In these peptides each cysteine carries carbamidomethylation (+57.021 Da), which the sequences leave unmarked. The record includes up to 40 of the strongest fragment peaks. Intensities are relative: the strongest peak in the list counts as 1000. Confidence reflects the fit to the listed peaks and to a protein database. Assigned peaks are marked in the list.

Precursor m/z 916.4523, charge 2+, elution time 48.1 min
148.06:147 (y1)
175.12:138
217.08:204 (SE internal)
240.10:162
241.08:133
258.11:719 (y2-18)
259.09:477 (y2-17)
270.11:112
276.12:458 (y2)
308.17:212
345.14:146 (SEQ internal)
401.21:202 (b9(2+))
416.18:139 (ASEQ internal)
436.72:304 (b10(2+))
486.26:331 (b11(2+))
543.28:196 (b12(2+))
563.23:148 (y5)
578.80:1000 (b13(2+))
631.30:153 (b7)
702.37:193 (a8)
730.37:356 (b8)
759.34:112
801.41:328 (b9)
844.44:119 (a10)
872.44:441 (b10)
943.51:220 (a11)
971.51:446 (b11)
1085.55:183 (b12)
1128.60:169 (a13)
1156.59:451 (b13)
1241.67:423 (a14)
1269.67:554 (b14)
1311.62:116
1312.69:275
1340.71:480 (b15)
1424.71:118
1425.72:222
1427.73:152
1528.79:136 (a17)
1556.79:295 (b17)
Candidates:
* RGGSAMAVAAVNAIASEQE, probability 99%
Modifications: none
Theoretical neutral mass: 1830.8894 Da
Matched intensity: 84%
Bonds covered: 11 of 18
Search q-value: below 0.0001
Protein's organism: Frankia alni
Order not fixed by the main ion series: R1-A7, S16-E17

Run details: The origin of the sample is Frankia alni ACN14a. The protease here was trypsin. Instrument for these spectra: Q Exactive.